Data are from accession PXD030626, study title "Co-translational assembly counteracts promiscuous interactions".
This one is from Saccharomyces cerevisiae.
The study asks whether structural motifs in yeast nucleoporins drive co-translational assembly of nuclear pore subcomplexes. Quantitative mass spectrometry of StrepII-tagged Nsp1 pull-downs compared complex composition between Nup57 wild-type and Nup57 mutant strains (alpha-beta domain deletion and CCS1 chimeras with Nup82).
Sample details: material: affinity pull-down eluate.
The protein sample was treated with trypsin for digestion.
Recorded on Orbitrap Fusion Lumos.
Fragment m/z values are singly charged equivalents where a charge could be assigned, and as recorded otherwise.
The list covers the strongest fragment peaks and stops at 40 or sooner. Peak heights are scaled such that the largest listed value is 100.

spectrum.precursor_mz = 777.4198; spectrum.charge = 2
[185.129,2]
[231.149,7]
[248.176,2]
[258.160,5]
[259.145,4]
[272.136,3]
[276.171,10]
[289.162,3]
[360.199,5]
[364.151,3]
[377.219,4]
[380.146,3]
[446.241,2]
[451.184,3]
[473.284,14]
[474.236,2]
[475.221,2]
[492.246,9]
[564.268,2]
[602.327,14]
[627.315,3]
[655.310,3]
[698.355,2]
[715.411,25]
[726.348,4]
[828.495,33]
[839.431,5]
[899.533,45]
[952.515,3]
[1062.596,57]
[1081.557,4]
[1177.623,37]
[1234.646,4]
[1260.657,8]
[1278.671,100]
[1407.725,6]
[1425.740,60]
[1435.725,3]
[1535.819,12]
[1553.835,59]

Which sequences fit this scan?
KFTDYALLELANR
Posterior probability: 99%
Lower-ranked matches: n/a

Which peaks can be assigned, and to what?
internal AL 185.129
a2 248.176
b2-H2O 258.160
b2-NH3 259.145
y2-NH3 272.136
b2 276.171
y2 289.162
y3 360.199
internal FTD 364.151
b3 377.219
internal TDY 380.146
internal TDYA 451.184
y4 473.284
b4-H2O 474.236
b4-NH3 475.221
b4 492.246
y5 602.327
a5 627.315
b5 655.310
a6 698.355
y6 715.411
b6 726.348
y7 828.495
b7 839.431
y8 899.533
b8 952.515
y9 1062.596
b9 1081.557
y10 1177.623
y11-H2O 1260.657
y11 1278.671
y12-H2O 1407.725
y12 1425.740
p 1553.835

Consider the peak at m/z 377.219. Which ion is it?
What appears at m/z 377.219 is b3, namely the first 3 residues (KFT), charge 1+.

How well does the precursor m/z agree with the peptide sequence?
Error in ppm: +0.1 (calculated m/z 777.4197).

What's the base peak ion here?
m/z 1278.671 is labelled y11, which refers to the last 11 residues (TDYALLELANR), charge 1+.

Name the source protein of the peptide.
Urea amidolyase (DUR1,2, P32528), residues 442 to 454.